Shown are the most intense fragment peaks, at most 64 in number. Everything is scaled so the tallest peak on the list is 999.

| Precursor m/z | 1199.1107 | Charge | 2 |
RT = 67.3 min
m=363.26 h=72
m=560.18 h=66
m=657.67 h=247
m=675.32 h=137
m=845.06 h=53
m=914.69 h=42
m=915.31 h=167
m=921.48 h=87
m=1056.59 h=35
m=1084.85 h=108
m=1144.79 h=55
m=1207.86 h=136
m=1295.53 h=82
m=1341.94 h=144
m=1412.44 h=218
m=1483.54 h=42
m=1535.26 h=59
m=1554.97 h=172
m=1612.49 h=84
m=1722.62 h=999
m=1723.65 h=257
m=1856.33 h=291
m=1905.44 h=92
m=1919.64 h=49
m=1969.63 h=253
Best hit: GGVM(ox)SGAVPAAAAQEAVEEDIPIAK
Estimated probability: 90%
PTMs: oxidation on M4; Matched intensity: 63%; Taxon: Homo sapiens; Observed mass: 2396.207 Da; Stretches of unproven order: G1-V8, P9-A10, Q14-E15, A16-E18, E19-I21, P22-K25
Labelled peaks: 675.32 (b8), 1056.59 (b13), 1084.85 (y10), 1295.53 (b15-18), 1341.94 (y12), 1412.44 (y13), 1554.97 (y15), 1612.49 (b18), 1722.62 (y17), 1723.65 (y17 M+1), 1969.63 (b21)

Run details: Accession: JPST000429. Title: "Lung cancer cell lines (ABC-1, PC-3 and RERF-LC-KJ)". The biological source of the sample is Homo sapiens. Recorded for this sample: strain: ABC-1; material: cells; health: lung adenocarcinoma. Cleaved with trypsin. Data were collected with CID fragmentation on LTQ Orbitrap. MS2 resolution: low (0.5 m/z tolerance).